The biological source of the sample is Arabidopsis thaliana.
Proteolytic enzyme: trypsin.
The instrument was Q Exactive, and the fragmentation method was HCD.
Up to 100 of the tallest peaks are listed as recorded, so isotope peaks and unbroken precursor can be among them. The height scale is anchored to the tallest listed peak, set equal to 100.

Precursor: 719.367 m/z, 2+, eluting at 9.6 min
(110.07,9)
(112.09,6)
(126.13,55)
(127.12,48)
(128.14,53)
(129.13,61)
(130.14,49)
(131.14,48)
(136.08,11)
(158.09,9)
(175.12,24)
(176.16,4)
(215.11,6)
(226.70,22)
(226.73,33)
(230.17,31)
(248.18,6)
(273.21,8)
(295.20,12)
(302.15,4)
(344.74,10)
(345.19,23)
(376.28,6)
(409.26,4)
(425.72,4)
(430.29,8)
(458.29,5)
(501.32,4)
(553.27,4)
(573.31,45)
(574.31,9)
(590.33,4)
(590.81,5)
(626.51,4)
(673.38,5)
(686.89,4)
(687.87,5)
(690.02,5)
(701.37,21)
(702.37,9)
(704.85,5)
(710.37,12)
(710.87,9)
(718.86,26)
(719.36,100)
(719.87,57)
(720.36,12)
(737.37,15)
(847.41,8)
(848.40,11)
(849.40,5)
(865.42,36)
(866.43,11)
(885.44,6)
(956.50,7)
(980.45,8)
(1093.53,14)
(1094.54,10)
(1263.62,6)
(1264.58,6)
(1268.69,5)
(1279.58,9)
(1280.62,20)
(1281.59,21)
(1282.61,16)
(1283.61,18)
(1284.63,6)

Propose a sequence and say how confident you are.
[TMT6plex]-DIDQPSAYSGR
Match confidence: 99%

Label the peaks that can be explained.
y1 175.12, y5 553.27, y7 737.37, y8 865.42, y9 980.45, y10 1093.53, b1 345.19, b2 458.29, b3 573.31, b4 701.37, b6 885.44, b7 956.50, b10 1263.62, y1-NH3 158.09, y2-NH3 215.11, y3-NH3 302.15, y8-H2O 847.41, y8-NH3 848.40, a2 430.29, a4 673.38, parent-H2O^2 710.37, parent^2 719.36, Imm-R-NH3 112.09, Imm-Y 136.08, intact tag 230.17, tag reporter 126.13, tag reporter 127.12, tag reporter 128.14, tag reporter 129.13, tag reporter 130.14, tag reporter 131.14, b3 isotope 574.31, b4 isotope 702.37, parent-H2O^2 isotope 710.87, parent^2 isotope 719.87, parent^2 2nd isotope 720.36, y8-NH3 isotope 849.40, y8 isotope 866.43, y10 isotope 1094.54

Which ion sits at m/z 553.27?
Peak at m/z 553.27, assigned y5: the last 5 residues (AYSGR), charge 1+.

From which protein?
Uncharacterized protein At5g60170 (At5g60170, Q0WQI8), residues 456 to 466 (other genes whose proteins hold it: 4).

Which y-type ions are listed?
y1, y5, y7, y8, y9 and y10.

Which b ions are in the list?
b1, b2, b3, b4, b6, b7 and b10.